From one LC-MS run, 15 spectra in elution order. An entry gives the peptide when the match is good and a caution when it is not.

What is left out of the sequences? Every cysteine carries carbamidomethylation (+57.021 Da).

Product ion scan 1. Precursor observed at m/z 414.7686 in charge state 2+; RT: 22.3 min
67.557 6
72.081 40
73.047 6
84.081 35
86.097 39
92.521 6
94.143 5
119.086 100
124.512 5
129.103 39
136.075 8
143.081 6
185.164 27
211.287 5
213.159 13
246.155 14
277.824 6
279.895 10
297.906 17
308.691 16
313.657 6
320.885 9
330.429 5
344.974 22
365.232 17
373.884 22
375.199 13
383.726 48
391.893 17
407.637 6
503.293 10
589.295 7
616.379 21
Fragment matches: 72.081 = imm. V, 84.081 = imm. K-NH3, 86.097 = imm. L/I, 185.164 = a2, 213.159 = b2, 246.155 = y2, 308.691 = y5++, 365.232 = y6++, 375.199 = y3, 503.293 = y4, 616.379 = y5
Proposed sequence: VLLKEAR, 0.99

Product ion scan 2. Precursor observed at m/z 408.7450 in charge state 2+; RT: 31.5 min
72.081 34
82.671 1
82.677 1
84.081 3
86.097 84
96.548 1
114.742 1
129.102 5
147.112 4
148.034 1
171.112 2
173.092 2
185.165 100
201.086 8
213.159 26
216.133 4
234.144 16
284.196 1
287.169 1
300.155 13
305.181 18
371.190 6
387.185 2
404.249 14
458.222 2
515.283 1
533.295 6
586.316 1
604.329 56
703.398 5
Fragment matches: 72.081 = imm. V, 84.081 = imm. K-NH3, 86.097 = imm. L/I, 129.102 = y1-H2O, 147.112 = y1, 171.112 = internal VA, 173.092 = internal AE-CO, 185.165 = a2, 201.086 = internal AE, 213.159 = b2, 216.133 = y2-H2O, 234.144 = y2, 284.196 = b3, 287.169 = y3-H2O, 300.155 = internal VAE, 305.181 = y3, 371.190 = internal AEVA, 387.185 = internal EVAS, 404.249 = y4, 515.283 = y5-H2O, 533.295 = y5, 586.316 = y6-H2O, 604.329 = y6, 703.398 = y7
Proposed sequence: LVAEVASK, 0.99

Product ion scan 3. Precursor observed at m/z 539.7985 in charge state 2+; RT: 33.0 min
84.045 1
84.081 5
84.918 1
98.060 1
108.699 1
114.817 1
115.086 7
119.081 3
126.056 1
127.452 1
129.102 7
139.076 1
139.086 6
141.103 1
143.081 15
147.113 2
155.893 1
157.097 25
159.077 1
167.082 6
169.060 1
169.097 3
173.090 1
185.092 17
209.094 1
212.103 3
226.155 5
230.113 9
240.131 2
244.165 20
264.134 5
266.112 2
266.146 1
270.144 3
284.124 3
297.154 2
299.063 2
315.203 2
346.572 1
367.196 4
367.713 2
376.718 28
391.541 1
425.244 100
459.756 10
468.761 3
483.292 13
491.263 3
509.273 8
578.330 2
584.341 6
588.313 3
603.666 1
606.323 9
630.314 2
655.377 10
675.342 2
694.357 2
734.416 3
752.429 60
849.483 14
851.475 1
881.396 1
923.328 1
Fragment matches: 84.081 = imm. K-NH3, 115.086 = a2, 129.102 = y1-H2O, 141.103 = internal PA-CO, 143.081 = b2, 147.113 = y1, 157.097 = internal SP-CO, 159.077 = internal AS, 167.082 = internal SP-H2O, 169.097 = internal PA, 173.090 = internal AT, 185.092 = internal SP, 212.103 = b3-H2O, 226.155 = y2-H2O, 230.113 = b3, 244.165 = y2, 270.144 = internal PAT, 315.203 = y3, 367.196 = internal PPAT, 367.713 = y8-H2O++, 376.718 = y8++, 425.244 = y9++, 459.756 = y10-H2O++, 468.761 = y10++, 483.292 = y5, 509.273 = internal PATPAA, 584.341 = y6, 655.377 = y7, 675.342 = b8-H2O, 734.416 = y8-H2O, 752.429 = y8, 849.483 = y9
Proposed sequence: AASPPATPAAPK, 0.99

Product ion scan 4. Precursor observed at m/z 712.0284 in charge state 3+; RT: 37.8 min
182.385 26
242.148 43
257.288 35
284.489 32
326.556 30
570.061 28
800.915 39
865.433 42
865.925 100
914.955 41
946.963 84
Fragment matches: 242.148 = b3, 800.915 = y15++, 865.433 = y16++, 946.963 = y17++
Proposed sequence: GAIYEGRPNGM(ox)NAVKNEVAK, 0.60

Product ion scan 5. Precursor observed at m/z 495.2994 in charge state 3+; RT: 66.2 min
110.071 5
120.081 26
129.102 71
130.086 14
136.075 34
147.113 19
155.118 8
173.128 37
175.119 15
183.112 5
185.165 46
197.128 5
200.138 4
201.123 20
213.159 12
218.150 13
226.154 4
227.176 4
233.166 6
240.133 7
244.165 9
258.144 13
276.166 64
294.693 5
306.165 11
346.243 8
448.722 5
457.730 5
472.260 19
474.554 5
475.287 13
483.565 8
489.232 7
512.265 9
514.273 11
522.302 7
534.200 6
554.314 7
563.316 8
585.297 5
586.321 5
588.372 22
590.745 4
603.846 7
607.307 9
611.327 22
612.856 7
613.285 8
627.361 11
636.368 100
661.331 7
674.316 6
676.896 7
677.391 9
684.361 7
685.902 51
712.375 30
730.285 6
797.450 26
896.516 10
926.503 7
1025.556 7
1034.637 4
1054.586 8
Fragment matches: 129.102 = y1-H2O, 130.086 = y1-NH3, 147.113 = y1, 185.165 = a2, 200.138 = y2-H2O, 201.123 = y2-NH3, 213.159 = b2, 218.150 = y2, 240.133 = internal EK-H2O, 258.144 = internal EK, 294.693 = y5++, 346.243 = y3, 475.287 = y4, 588.372 = y5, 627.361 = y11-H2O++, 636.368 = y11++, 676.896 = y12-H2O++, 677.391 = y12-NH3++, 685.902 = y12++, 797.450 = b7, 896.516 = b8
Proposed sequence: LVGRIEEVIEKAK, 0.99

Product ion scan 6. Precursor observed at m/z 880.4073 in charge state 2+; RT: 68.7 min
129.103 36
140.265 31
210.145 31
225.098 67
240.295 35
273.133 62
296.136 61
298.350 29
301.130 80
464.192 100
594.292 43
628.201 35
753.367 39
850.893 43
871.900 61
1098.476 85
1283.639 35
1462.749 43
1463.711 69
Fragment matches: 129.103 = y1-H2O, 273.133 = a2, 301.130 = b2, 464.192 = b3, 871.900 = precursor-NH3++, 1098.476 = y9
Proposed sequence: NWYVVHTYSGYENK, 0.60

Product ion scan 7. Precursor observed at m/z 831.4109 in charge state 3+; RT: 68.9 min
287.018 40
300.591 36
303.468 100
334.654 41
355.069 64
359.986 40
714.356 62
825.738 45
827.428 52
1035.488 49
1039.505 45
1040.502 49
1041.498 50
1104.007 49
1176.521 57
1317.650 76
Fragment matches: 714.356 = b6, 825.738 = precursor-NH3+++, 827.428 = b7, 1035.488 = b18++, 1039.505 = y9, 1040.502 = y9 isotope, 1041.498 = y9 2nd isotope
Proposed sequence: RTNNVEIVNFEHEQNTGSYLK, 0.60

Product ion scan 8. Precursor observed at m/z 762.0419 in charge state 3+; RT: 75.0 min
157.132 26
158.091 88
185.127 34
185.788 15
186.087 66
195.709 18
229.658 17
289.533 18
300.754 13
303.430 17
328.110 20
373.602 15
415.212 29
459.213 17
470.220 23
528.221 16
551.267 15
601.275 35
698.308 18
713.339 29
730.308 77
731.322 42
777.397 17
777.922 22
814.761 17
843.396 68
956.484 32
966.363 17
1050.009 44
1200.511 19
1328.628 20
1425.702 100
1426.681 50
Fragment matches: 158.091 = a2, 186.087 = b2, 415.212 = y3, 470.220 = b9-NH3++, 601.275 = y5, 730.308 = y6, 731.322 = b7, 777.397 = y14++, 843.396 = y7, 956.484 = b9, 1050.009 = y19++, 1328.628 = b13, 1425.702 = y13
Proposed sequence: NASDETLKPGTDVIIEADHMK, 0.90

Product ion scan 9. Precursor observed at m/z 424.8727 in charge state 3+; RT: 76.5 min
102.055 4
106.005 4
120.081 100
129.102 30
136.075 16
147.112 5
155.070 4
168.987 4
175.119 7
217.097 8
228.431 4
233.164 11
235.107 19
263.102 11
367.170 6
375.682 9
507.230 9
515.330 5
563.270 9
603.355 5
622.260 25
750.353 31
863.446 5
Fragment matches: 120.081 = imm. F, 175.119 = y1, 235.107 = a2, 263.102 = b2, 367.170 = y6-NH3++, 375.682 = y6++, 507.230 = y4, 563.270 = y9++, 622.260 = y5, 750.353 = y6, 863.446 = y7
Proposed sequence: FDFIKDMNSR, 0.99

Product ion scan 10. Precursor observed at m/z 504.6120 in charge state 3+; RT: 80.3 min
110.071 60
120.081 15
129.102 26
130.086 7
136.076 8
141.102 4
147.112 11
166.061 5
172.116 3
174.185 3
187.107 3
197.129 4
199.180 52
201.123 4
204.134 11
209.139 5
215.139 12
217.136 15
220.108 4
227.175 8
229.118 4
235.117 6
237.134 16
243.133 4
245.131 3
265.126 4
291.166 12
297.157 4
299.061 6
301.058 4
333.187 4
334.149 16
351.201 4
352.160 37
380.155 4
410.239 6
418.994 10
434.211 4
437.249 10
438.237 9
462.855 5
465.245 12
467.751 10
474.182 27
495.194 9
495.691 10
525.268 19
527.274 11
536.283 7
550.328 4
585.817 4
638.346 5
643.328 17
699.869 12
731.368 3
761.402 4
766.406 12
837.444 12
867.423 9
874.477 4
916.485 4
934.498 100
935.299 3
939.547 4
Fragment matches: 110.071 = imm. H, 120.081 = imm. F, 129.102 = y1-H2O, 130.086 = y1-NH3, 147.112 = y1, 187.107 = y2-NH3, 199.180 = a2, 201.123 = internal IS, 204.134 = y2, 209.139 = internal VH-CO, 227.175 = b2, 229.118 = internal LD, 235.117 = internal HP, 237.134 = internal VH, 291.166 = y3, 297.157 = internal PAGA, 352.160 = internal DVH, 410.239 = internal PAGAI, 438.237 = y4, 465.245 = internal LDVH, 467.751 = y10++, 525.268 = y5, 527.274 = y11-H2O++, 536.283 = y11++, 585.817 = y12++, 638.346 = y6, 643.328 = y13++, 699.869 = y14++, 766.406 = y8, 837.444 = y9, 874.477 = b9, 916.485 = y10-H2O, 934.498 = y10
Proposed sequence: LLDVHPAGAISFSGK, 0.99

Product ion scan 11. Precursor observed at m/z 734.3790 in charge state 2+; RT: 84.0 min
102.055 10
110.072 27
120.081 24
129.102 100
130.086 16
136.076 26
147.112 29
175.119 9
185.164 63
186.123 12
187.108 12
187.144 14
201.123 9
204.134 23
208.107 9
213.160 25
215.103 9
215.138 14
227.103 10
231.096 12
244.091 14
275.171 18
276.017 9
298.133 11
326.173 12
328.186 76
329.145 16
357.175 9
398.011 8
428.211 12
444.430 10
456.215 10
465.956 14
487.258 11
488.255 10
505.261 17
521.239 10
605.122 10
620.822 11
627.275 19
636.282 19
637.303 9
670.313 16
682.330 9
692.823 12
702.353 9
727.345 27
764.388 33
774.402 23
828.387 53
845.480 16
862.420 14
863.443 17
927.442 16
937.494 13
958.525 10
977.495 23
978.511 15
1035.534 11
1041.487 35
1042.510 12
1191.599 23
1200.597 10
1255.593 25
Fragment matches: 120.081 = imm. F, 129.102 = y1-H2O, 130.086 = y1-NH3, 147.112 = y1, 185.164 = a2, 201.123 = y2-NH3, 213.160 = b2, 275.171 = y3, 328.186 = b3, 329.145 = internal DVN, 428.211 = internal DVNV, 670.313 = y6, 727.345 = y7, 764.388 = y8-CH4SO, 828.387 = y8, 927.442 = y9, 977.495 = y10-CH4SO, 1041.487 = y10, 1191.599 = y12-CH4SO, 1255.593 = y12
Proposed sequence: VIDVNVTGTFM(ox)GAK, 0.98

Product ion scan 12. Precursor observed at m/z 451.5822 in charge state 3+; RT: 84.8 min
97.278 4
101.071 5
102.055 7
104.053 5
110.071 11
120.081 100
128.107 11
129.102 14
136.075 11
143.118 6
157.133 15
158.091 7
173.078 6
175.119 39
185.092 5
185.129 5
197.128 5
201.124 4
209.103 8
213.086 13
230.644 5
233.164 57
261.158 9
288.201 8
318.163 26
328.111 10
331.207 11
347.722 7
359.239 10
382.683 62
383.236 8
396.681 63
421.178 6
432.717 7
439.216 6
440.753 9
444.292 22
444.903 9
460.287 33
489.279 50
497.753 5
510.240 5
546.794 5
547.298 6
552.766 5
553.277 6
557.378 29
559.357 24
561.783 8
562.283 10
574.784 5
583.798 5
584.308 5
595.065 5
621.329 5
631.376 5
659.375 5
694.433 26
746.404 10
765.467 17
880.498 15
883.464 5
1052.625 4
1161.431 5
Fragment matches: 110.071 = imm. H, 120.081 = imm. F, 158.091 = y1-NH3, 175.119 = y1, 185.092 = internal DP-CO, 209.103 = internal AH, 213.086 = internal DP, 233.164 = a2, 261.158 = b2, 328.111 = internal DPD, 331.207 = y3, 347.722 = y6++, 383.236 = y7++, 440.753 = y8++, 444.292 = y4, 489.279 = y9++, 546.794 = y10++, 547.298 = y10++ isotope, 557.378 = y5, 694.433 = y6, 765.467 = y7, 880.498 = y8
Proposed sequence: FIDPDAHLLGVR, 0.99

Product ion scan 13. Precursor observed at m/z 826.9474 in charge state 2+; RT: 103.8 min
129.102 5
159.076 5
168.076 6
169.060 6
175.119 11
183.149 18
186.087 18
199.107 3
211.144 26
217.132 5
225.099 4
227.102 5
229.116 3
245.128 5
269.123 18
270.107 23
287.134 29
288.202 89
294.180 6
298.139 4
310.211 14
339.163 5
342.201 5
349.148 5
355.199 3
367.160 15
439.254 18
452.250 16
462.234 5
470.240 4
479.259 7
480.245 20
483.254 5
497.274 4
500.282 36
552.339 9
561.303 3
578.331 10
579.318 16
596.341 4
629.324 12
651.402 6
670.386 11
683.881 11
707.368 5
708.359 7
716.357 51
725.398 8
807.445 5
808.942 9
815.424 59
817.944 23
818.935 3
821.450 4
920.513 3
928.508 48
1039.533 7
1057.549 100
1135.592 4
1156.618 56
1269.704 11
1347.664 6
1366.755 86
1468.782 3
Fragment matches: 159.076 = internal GT, 168.076 = b2-H2O, 169.060 = b2-NH3, 175.119 = y1, 183.149 = internal PL-CO, 186.087 = b2, 199.107 = internal TP, 211.144 = internal PL, 227.102 = internal EP, 229.116 = internal VE, 269.123 = b3-H2O, 270.107 = b3-NH3, 287.134 = b3, 288.202 = y2, 310.211 = internal PLV, 342.201 = internal LVE, 367.160 = b4-NH3, 439.254 = internal PLVE, 479.259 = b5-H2O, 480.245 = b5-NH3, 483.254 = y4-NH3, 497.274 = b5, 500.282 = y4, 552.339 = internal PLVEI, 578.331 = b6-H2O, 579.318 = b6-NH3, 596.341 = b6, 629.324 = y5, 651.402 = internal PLVEIV, 683.881 = y12++, 707.368 = b7-H2O, 708.359 = b7-NH3, 716.357 = y6, 725.398 = y13-H2O++, 815.424 = y7, 817.944 = precursor-H2O++, 920.513 = b9-NH3, 928.508 = y8, 1039.533 = y9-H2O, 1057.549 = y9, 1135.592 = b11-H2O, 1156.618 = y10, 1269.704 = y11, 1366.755 = y12
Proposed sequence: QGTPLVEIVSEPDIR, 0.99

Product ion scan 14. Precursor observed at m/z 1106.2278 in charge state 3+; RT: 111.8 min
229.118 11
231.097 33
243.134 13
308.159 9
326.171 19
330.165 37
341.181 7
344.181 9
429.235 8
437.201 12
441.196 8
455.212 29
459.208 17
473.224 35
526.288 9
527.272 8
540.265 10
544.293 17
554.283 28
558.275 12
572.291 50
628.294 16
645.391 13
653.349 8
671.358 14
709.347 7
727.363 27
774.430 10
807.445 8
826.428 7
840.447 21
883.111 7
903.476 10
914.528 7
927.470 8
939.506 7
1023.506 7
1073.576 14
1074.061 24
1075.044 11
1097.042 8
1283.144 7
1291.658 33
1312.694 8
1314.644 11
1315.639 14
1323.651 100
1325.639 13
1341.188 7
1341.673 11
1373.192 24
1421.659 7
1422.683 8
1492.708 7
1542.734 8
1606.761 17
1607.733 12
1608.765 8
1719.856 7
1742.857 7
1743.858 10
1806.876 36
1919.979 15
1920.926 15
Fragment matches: 229.118 = internal EV, 231.097 = internal TE, 243.134 = b2, 326.171 = b3-H2O, 330.165 = internal TEV, 341.181 = internal VPGS, 344.181 = b3, 429.235 = internal TEVV, 455.212 = b4-H2O, 473.224 = b4, 544.293 = a5, 554.283 = b5-H2O, 572.291 = b5, 645.391 = y6, 653.349 = b6-H2O, 671.358 = b6, 774.430 = y7, 903.476 = y8, 1291.658 = y25-CH4SO++, 1314.644 = y25-H2O++, 1323.651 = y25++, 1341.188 = y26-CH4SO++, 1373.192 = y26++, 1492.708 = y13, 1606.761 = y14, 1719.856 = y15, 1806.876 = y16, 1919.979 = y17
Proposed sequence: EITEVVPGSVSAEVISLNAEEM(ox)IEEGKELAK, 0.90

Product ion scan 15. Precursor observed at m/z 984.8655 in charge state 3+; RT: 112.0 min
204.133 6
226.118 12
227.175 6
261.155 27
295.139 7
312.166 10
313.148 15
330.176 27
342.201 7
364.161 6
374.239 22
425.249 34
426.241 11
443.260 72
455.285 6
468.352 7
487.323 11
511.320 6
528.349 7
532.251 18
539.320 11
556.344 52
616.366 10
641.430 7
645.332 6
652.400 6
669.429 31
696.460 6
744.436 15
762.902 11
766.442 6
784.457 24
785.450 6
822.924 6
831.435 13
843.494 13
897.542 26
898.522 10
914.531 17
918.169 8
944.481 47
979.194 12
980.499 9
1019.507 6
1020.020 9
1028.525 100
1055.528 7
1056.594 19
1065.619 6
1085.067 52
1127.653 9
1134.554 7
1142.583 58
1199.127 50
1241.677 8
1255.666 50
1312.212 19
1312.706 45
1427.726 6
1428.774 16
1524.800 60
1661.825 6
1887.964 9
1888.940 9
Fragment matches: 204.133 = y2, 227.175 = internal LL, 261.155 = y3, 312.166 = b3-H2O, 313.148 = b3-NH3, 330.176 = b3, 342.201 = internal LID, 364.161 = internal PEH, 374.239 = y4, 425.249 = b4-H2O, 426.241 = b4-NH3, 443.260 = b4, 455.285 = internal LLID, 468.352 = internal KLLI, 487.323 = y5, 528.349 = a5, 532.251 = internal PAPEH, 539.320 = b5-NH3, 556.344 = b5, 616.366 = y6, 641.430 = a6, 652.400 = b6-NH3, 669.429 = b6, 744.436 = y7, 762.902 = y16++, 766.442 = b7-H2O, 784.457 = b7, 822.924 = y17-NH3++, 831.435 = y17++, 843.494 = y8, 897.542 = b8, 914.531 = y9, 944.481 = y19++, 979.194 = precursor-NH3+++, 1019.507 = y21-H2O++, 1020.020 = b20++, 1028.525 = y21++, 1056.594 = y11, 1065.619 = b10, 1085.067 = y22++, 1127.653 = y12, 1142.583 = y23++, 1199.127 = y24++, 1241.677 = y13, 1255.666 = y25++, 1312.212 = y26++, 1312.706 = y14, 1427.726 = y15, 1428.774 = b13, 1524.800 = y16, 1887.964 = y19
Proposed sequence: SNKLLIDLPAPEHPDANAAAAVQELLGGK, 0.99

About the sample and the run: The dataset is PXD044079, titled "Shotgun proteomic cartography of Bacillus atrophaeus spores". Origin (species): Bacillus atrophaeus ATCC 9372. Experimental condition: strain: ATCC 9372; material: spores; extract: SDS-PAGE single band, trypsin digest. Proteins were proteolysed with trypsin. The instrument used was Q Exactive HF.